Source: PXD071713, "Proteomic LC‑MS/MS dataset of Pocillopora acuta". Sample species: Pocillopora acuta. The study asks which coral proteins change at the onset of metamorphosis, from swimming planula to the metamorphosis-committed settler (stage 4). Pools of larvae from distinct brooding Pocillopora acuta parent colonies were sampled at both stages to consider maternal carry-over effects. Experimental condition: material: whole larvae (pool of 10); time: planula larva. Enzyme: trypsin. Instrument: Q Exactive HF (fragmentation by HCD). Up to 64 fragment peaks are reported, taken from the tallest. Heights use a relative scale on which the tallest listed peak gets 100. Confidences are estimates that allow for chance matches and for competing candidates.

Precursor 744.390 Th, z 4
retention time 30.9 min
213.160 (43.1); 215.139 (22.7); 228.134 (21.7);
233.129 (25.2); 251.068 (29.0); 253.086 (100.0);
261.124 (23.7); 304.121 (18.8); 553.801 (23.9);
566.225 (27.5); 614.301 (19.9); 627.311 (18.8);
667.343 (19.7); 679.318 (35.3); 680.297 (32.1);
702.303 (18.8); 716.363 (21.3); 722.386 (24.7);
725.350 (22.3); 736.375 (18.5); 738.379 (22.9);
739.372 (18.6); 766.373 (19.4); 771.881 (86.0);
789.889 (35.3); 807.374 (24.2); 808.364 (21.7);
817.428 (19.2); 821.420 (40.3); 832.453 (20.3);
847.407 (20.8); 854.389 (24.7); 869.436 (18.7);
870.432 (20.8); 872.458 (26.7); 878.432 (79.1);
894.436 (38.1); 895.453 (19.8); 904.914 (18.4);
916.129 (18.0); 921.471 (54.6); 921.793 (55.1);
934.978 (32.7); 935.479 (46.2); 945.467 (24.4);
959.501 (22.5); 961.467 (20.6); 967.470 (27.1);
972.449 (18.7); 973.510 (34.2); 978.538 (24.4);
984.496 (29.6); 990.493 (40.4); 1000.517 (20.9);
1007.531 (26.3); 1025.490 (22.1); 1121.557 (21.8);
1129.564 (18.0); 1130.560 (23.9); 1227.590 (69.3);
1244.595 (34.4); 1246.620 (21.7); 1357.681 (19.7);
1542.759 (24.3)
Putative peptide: VIGAKDHASVQLNVGQIDETGRFTGSFK
Confidence: 0.90
Mods: none
Elemental formula: C130H208N38O42
Backbone bonds with an ion: 10 of 27
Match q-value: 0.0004
Precursor neutral mass: 2973.531 Da
Labelled peaks:
213.160: b2
553.801: b11^2
771.881: y14^2
821.420: y15^2
869.436: y16-H2O^2
878.432: y16^2
921.471: y26^3
934.978: y17^2
935.479: y17^2 13C
978.538: b10
990.493: y18-NH3^2
1000.517: y9
1129.564: y10
1130.560: y10 13C
1244.595: y11
1357.681: y12
1542.759: y14